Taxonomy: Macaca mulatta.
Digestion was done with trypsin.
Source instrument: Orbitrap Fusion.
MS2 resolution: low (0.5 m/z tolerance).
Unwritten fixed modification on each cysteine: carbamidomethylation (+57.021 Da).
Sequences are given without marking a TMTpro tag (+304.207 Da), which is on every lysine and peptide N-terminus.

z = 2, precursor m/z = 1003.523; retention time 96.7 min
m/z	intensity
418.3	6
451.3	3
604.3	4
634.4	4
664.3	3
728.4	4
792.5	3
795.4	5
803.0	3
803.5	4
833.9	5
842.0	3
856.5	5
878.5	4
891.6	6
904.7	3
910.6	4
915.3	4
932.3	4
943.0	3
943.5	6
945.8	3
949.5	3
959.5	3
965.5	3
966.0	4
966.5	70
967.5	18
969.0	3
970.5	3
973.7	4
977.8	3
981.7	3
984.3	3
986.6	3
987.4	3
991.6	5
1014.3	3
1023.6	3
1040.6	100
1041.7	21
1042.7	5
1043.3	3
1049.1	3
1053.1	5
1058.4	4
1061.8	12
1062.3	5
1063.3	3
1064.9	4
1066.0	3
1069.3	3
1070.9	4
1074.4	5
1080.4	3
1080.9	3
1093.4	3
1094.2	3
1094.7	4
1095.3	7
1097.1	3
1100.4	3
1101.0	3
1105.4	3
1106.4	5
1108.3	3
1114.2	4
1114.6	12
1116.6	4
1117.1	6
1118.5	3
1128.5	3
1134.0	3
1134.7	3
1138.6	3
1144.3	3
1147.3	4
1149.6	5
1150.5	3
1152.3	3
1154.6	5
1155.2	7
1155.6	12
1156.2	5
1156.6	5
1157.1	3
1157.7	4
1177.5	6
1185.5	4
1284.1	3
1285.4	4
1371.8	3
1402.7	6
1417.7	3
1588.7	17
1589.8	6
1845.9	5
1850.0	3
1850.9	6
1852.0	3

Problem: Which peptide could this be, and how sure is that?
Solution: IWCSDPSPGIVAFPR
Confidence: 99%

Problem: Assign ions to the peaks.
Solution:
- 418.3: b1
- 604.3: b2
- 856.5: y8
- 943.5: y9
- 966.5: b5
- 967.5: b5 iso1
- 1023.6: y10-NH3
- 1040.6: y10
- 1041.7: y10 iso1
- 1138.6: y11-NH3
- 1155.6: y11
- 1402.7: y13
- 1417.7: b10
- 1588.7: y14
- 1589.8: y14 iso1

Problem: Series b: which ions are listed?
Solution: b1, b2, b5 and b10.